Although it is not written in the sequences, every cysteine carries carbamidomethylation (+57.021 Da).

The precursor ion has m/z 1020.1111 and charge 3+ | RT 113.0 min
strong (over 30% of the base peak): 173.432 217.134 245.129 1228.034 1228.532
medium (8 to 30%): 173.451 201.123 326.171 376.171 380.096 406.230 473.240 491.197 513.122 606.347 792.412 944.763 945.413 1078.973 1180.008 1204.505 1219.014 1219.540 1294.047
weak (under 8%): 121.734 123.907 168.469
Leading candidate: DLPFMPSDDATTKEEEACGGDADSLSTAK
Confidence in the match: uncertain
Marked peaks: 406.230: y4 | 606.347: y6 | 792.412: y8 | 1228.034: y24^2+ | 326.171: b3 | 473.240: b4 | 1219.014: y24-H2O^2+ | 201.123: a2 | 376.171: internal PFM

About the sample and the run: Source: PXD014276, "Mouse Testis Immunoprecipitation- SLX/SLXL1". The specimen is from Mus musculus. The sample: material: testis lysate; treatment: SLX/SLXL1 antibody immunoprecipitation. Protease used: trypsin. The experiment used HCD for fragmentation.